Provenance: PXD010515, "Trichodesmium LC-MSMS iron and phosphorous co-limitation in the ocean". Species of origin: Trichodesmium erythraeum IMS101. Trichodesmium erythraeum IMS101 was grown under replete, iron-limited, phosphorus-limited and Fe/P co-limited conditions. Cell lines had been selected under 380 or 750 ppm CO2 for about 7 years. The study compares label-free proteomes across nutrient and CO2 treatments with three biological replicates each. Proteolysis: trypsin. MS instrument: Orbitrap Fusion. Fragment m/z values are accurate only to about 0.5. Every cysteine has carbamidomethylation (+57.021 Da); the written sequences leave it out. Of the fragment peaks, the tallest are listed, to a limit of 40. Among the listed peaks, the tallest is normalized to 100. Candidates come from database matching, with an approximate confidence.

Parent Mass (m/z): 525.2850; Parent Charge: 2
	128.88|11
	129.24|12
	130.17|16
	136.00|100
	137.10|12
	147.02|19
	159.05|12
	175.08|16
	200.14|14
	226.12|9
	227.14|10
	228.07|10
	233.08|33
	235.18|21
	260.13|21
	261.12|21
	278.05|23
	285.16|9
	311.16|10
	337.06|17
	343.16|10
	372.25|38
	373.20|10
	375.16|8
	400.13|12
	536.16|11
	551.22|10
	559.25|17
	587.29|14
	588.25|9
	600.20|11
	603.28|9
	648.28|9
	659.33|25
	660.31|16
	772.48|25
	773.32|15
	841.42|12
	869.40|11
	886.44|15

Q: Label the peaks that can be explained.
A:
* 772.48 = y7
* 659.33 = y6
* 278.05 = b2
* 261.12 = b2-NH3
* 260.13 = y2
* 147.02 = y1
* 886.44 = y8
* 869.40 = y8-NH3
* 375.16 = y3

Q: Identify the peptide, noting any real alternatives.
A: YNLGNLDLK (prob. 99%)

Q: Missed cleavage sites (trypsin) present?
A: No.